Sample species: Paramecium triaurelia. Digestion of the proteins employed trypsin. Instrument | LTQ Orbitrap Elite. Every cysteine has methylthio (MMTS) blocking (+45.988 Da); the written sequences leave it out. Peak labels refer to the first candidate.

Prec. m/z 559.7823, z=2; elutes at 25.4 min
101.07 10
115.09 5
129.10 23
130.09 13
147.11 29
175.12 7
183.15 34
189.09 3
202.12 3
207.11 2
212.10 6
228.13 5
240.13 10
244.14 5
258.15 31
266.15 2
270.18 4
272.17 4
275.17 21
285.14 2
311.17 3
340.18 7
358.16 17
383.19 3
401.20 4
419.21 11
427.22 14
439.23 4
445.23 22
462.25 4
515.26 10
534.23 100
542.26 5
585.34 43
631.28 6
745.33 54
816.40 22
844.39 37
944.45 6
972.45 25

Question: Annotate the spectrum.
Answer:
147.11 → y1
275.17 → y2
585.34 → y5
419.21 → b3
534.23 → b4
631.28 → b5
745.33 → b6
844.39 → b7
972.45 → b8
129.10 → y1-H2O
130.09 → y1-NH3
258.15 → y2-NH3
944.45 → y8-H2O
816.40 → a7
212.10 → int(PN)
228.13 → int(VQ)
311.17 → int(PNV)
439.23 → int(PNVQ)

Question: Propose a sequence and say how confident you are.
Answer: {"RFDDPNVQK": "99%"}